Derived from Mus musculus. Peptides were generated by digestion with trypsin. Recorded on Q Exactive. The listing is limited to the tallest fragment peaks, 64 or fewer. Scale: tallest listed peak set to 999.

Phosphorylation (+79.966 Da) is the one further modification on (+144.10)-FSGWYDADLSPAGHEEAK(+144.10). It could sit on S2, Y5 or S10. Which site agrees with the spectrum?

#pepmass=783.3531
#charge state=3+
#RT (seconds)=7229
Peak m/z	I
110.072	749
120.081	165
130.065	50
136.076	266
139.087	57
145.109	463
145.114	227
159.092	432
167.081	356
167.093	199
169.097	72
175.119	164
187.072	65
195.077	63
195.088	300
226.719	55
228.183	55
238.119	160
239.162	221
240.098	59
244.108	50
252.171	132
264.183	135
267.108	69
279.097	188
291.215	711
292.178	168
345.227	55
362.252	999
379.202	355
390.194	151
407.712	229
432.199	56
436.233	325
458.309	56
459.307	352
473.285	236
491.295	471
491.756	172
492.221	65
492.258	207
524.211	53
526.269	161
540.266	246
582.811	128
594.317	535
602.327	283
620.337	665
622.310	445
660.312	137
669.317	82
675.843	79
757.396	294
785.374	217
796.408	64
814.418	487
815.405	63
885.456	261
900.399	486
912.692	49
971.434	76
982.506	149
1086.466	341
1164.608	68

(+144.10)-FSGWYDADLS(+79.97)PAGHEEAK(+144.10), with S10 as the site. Agreement with b5 at 785.374, b6 at 900.399 and b8 at 1086.466 is found for S10 but not for Y5. On the basis of b4 at 622.310, b6 at 900.399 and b8 at 1086.466, the site that fits is S10, not S2.

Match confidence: very strong
Interpreted peaks: 362.252 = y2, 110.072 = immonium H, 291.215 = y1, 620.337 = y4, 594.317 = a4, 814.418 = y6, 900.399 = b6, 491.295 = y3, 145.109 = tag ion, 622.310 = b4, 159.092 = immonium W, 379.202 = y5^2+, 1086.466 = b8, 436.233 = b3, 195.088 = GH internal, 757.396 = y5, 602.327 = y4-H2O, 136.076 = immonium Y, 885.456 = y7, 473.285 = y3-H2O, 407.712 = y6^2+, 785.374 = b5, 492.258 = y8^2+ M+1, 167.093 = GH-CO internal, 279.097 = YD internal, 491.756 = y8^2+, 292.178 = b1, 120.081 = immonium F, 526.269 = y9-H3PO4^2+, 982.506 = y8, 264.183 = a1, 582.811 = y10-H3PO4^2+, 675.843 = y12-H3PO4^2+, 971.434 = b7, 169.097 = PA internal, 267.108 = HE internal, 1164.608 = y10-H3PO4, 492.221 = PAGHE internal, 187.072 = DA internal, 796.408 = y6-H2O, 345.227 = y2-NH3, 244.108 = GW internal